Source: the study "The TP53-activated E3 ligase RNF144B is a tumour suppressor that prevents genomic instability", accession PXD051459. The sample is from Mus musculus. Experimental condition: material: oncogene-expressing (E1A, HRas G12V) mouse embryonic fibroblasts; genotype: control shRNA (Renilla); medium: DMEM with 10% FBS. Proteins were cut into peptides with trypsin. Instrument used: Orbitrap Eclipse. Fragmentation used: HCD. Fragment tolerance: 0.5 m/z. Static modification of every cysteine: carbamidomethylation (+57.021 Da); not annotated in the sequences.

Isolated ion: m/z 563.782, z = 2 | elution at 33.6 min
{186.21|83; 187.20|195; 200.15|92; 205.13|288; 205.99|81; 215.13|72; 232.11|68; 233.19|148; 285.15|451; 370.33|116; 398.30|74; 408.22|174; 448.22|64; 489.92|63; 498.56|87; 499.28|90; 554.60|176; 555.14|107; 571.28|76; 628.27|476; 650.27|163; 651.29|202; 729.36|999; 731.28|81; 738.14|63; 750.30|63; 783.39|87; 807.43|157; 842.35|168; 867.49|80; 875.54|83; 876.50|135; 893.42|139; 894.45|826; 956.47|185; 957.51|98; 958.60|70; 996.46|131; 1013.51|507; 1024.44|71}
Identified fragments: 729.36 = y6; 1013.51 = y9; 628.27 = y5; 285.15 = b3; 956.47 = y8; 554.60 = prec-18^2; 408.22 = y3; 842.35 = y7; 996.46 = y9-17; 370.33 = a4; 957.51 = y8 M+1; 499.28 = b5; 571.28 = y4; 398.30 = b4
Possible identities:
- IGNLTGYCTK, probability 99%
Molecular formula: C48H79N13O16S; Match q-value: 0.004; Protein: Guanine nucleotide-binding protein-like 3-like protein (Gnl3l, Q6PGG6); Observed mass: 1125.549 Da; Order taken from the database: C8-K10